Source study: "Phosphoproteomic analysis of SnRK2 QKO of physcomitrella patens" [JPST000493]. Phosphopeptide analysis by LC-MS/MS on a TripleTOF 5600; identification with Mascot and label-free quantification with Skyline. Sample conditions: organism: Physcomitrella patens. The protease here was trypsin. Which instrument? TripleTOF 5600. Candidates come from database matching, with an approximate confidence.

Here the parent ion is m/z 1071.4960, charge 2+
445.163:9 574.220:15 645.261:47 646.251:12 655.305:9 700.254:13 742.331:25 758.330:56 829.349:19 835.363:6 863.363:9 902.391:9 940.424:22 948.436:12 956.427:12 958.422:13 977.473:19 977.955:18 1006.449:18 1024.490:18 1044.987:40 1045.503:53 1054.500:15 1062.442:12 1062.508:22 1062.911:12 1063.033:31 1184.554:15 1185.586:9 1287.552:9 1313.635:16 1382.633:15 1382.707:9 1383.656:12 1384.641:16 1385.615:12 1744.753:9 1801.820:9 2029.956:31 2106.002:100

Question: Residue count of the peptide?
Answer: 19 amino acid residues.

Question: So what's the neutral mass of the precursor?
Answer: M = (m/z − 1.00728) × 2 = 2140.977 Da.

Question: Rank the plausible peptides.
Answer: [-17.0265]-QAFDEAIAELDTLSEESYK (prob. 0.99)

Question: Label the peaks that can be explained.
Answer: 655.305 = y5, 742.331 = y6, 1184.554 = y10, 1313.635 = y11, 1384.641 = y12, 445.163 = b4, 574.220 = b5, 645.261 = b6, 758.330 = b7, 958.422 = b9, 1287.552 = b12, 940.424 = b9-H2O, 1054.500 = b10-NH3, 1382.633 = b13-H2O, 1383.656 = b13-NH3, 1062.508 = precursor-H2O^2

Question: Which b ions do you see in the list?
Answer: b4, b5, b6, b7, b9 and b12.